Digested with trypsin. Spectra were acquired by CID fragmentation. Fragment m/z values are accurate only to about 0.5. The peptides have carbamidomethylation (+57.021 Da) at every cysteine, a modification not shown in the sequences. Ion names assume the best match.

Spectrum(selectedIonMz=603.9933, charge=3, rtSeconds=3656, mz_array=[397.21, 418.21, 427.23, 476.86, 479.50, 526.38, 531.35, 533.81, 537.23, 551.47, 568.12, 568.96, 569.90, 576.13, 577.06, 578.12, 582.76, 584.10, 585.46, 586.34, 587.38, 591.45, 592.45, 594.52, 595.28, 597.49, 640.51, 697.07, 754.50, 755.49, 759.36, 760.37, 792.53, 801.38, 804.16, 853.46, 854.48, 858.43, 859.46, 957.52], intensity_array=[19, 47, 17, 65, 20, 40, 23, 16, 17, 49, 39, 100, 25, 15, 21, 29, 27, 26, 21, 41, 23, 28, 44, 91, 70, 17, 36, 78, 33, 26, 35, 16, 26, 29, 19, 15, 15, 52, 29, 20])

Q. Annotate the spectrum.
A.
* 697.07 = b13 2+
* 476.86 = b9 2+
* 858.43 = y8
* 418.21 = y4
* 526.38 = b10 2+
* 640.51 = b12 2+
* 759.36 = y7
* 754.50 = b14 2+ or b7
* 859.46 = y8 13C
* 584.10 = b11 2+ or y11-H2O 2+
* 531.35 = y5
* 479.50 = y9 2+
* 957.52 = y9
* 804.16 = b15 2+
* 427.23 = b8 2+
* 537.23 = b5-H2O
* 760.37 = y7 13C
* 853.46 = b8

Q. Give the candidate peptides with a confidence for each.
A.
* TQHTSAQVVVDLLDVGK (very high, 99%)